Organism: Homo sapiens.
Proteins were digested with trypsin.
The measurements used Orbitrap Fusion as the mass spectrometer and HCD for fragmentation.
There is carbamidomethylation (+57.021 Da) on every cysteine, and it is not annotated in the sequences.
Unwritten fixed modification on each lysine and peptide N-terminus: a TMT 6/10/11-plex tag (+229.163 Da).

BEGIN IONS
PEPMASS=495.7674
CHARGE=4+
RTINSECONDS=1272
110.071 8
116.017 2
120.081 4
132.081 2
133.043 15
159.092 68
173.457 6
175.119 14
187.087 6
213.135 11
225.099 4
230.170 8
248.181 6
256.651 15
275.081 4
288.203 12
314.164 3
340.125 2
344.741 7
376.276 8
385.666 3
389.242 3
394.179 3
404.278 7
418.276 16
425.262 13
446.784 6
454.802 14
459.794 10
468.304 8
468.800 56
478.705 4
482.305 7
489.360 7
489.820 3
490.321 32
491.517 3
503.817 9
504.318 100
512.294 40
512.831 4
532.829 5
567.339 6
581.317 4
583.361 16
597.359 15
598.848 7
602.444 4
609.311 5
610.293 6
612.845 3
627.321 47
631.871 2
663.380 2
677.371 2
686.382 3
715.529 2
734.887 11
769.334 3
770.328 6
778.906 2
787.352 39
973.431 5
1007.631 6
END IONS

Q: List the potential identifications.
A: KTFTAWCN(+0.98)SHLR (prob. 0.99)

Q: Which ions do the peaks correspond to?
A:
* 175.119 = y1
* 288.203 = y2
* 425.262 = y3
* 213.135 = y3 2+
* 512.294 = y4
* 256.651 = y4 2+
* 627.321 = y5
* 314.164 = y5 2+
* 787.352 = y6
* 394.179 = y6 2+
* 973.431 = y7
* 344.741 = b2 2+
* 418.276 = b3 2+
* 468.800 = b4 2+
* 1007.631 = b5
* 504.318 = b5 2+
* 597.359 = b6 2+
* 677.371 = b7 2+
* 734.887 = b8 2+
* 609.311 = y5-H2O
* 610.293 = y5-NH3
* 769.334 = y6-H2O
* 770.328 = y6-NH3
* 385.666 = y6-NH3 2+
* 478.705 = y7-NH3 2+
* 459.794 = b4-H2O 2+
* 491.517 = p-NH3 4+
* 225.099 = internal-SH
* 340.125 = internal-N(+0.98)SH
* 110.071 = imm H
* 120.081 = imm F
* 133.043 = imm C(cam)
* 159.092 = imm W
* 230.170 = cleaved tag

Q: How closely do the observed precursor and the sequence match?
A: From the calculated m/z, 495.7686, an error of -2.4 ppm follows.

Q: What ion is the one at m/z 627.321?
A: Peak m/z 627.321 -> y5: the last 5 residues (NSHLR), charge 1+.

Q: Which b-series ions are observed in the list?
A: b2, b3, b4, b5, b6, b7 and b8.